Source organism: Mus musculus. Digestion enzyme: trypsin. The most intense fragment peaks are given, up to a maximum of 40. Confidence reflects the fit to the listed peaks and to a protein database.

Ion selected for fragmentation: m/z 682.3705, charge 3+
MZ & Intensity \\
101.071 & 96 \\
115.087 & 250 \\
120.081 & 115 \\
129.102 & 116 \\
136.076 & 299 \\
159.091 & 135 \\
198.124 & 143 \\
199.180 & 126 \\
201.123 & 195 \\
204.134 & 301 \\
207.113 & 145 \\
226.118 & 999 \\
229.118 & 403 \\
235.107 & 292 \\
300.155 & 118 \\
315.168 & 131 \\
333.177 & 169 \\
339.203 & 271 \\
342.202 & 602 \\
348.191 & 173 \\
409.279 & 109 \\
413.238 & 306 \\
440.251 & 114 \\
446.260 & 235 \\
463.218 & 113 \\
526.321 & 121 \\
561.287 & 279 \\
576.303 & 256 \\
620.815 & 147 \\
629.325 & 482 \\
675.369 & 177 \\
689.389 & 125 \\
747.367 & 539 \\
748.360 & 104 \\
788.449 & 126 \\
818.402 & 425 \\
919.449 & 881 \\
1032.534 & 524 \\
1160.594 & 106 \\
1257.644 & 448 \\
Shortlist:
  LDLIAYVPQITAWDLEGK - very high
Calculated mass: 2044.0881 Da
Precursor error: +0.8 ppm
Matched intensity: 88%
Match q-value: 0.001
Source protein: Uroplakin-3b (Upk3b, Q80YF6)
Termini: one end was not made by the enzyme
Residues whose order the peaks leave open: L1-D2, I4-A5, G17-K18
What each peak is: 101.071 imm(Q), 129.102 y(1)-H2O, 136.076 imm(Y), 159.091 imm(W), 198.124 PQ-CO internal, 201.123 a(2), 204.134 y(2), 207.113 AY-CO internal, 226.118 PQ internal, 229.118 b(2), 235.107 AY internal, 300.155 LEG internal, 315.168 y(3)-H2O, 333.177 y(3), 339.203 PQI internal, 342.202 b(3), 348.191 IAY internal, 413.238 DLIA internal, 440.251 PQIT internal, 446.260 y(4), 526.321 b(5), 561.287 y(5), 620.815 y(11)-NH3 2+, 629.325 y(11) 2+, 689.389 b(6), 747.367 y(6), 788.449 b(7), 818.402 y(7), 919.449 y(8), 1032.534 y(9), 1160.594 y(10), 1257.644 y(11)